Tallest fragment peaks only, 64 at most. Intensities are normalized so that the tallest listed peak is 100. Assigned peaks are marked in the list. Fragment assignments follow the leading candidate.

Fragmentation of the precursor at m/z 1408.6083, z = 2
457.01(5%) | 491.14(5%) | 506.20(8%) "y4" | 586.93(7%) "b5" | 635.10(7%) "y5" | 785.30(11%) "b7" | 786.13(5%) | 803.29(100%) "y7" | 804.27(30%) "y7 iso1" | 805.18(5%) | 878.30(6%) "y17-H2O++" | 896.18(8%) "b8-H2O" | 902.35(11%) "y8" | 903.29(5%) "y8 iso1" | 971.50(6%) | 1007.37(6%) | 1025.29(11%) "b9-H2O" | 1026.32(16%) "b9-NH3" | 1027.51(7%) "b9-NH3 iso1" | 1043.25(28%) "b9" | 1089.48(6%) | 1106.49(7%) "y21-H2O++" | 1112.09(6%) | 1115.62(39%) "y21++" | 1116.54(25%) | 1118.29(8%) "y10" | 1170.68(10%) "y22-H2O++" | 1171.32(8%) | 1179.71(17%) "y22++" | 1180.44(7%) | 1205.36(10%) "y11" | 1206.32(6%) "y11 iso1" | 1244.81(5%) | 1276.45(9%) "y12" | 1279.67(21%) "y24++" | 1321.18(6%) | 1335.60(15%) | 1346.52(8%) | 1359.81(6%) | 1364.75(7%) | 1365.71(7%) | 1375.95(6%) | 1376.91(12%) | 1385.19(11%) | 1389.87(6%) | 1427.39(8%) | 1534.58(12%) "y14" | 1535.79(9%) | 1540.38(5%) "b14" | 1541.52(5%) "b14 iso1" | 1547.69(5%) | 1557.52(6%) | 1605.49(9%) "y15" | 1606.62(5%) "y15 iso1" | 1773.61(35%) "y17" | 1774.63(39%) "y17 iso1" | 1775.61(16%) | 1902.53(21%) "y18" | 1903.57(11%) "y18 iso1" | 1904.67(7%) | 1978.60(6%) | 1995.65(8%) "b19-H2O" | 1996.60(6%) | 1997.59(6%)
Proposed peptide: EEAEQPTEEPAAEEASSEVPAEKTEE
Confidence in the match: confident, 99%
Precursor mass error: -0.8 ppm | Intensity explained: 69% | Bond coverage: 15 of 25 | Observed mass: 2815.202 Da | Residues the ladder does not order: A3-E4, P6-T7, P10-A11, S17-E18, P20-A21, K23-E26

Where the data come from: Protein digestion was performed with trypsin. These are CID spectra. Fragment tolerance: 0.5 m/z.